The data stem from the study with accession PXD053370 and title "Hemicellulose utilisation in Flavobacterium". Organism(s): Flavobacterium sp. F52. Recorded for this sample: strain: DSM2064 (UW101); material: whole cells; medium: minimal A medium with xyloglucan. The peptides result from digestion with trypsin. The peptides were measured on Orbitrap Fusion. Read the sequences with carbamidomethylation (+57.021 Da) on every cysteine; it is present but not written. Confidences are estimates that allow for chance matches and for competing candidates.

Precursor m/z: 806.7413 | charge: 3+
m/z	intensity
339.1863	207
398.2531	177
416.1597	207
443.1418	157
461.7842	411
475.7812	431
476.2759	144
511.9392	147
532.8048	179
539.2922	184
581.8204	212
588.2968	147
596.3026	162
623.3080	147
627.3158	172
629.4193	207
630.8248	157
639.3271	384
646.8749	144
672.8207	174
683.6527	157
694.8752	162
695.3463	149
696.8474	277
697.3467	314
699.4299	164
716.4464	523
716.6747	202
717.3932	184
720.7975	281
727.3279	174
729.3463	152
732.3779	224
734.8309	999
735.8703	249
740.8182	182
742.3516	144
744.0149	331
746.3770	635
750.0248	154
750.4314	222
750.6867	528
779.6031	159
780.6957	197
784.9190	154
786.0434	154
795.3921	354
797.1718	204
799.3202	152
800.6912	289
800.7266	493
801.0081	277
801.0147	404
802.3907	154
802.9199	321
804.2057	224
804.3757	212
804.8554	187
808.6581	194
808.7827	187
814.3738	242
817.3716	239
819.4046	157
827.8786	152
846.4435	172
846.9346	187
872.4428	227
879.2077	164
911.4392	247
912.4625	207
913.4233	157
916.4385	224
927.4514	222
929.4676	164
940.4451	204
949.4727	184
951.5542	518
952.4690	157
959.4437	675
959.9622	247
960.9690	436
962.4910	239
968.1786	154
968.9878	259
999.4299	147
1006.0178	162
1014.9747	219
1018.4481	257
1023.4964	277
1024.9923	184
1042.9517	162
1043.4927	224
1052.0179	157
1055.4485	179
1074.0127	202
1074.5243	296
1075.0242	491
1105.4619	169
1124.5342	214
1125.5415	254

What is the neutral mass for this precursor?
By the relation M = (m/z − 1.00728) × 3, M is 2417.202 Da.

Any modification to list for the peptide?
Negative.

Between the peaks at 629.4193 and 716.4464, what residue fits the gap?
Delta = 87.0271; match: serine (S) (residue mass 87.0320).

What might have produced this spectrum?
RVILFSPHPDDDVISMGGTFSK
Chance of being right: 99%

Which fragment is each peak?
| m/z | ion |
|---|---|
| 398.2531 | b7-H2O 2+ |
| 443.1418 | int PDDD |
| 475.7812 | b8 2+ |
| 539.2922 | y5 |
| 581.8204 | b10 2+ |
| 596.3026 | y6 |
| 629.4193 | b5 |
| 630.8248 | b11-NH3 2+ |
| 639.3271 | b11 2+ |
| 696.8474 | b12 2+ |
| 697.3467 | b12 2+ M+1 |
| 699.4299 | b6-NH3 |
| 716.4464 | b6 |
| 734.8309 | y14 2+ |
| 746.3770 | b13 2+ |
| 800.7266 | precursor-H2O 3+ |
| 802.9199 | b14 2+ |
| 814.3738 | y8 |
| 846.4435 | b15 2+ |
| 927.4514 | y9 |
| 959.9622 | b18-H2O 2+ |
| 968.9878 | b18 2+ |
| 1124.5342 | y11-NH3 |
| 1125.5415 | y11-NH3 M+1 |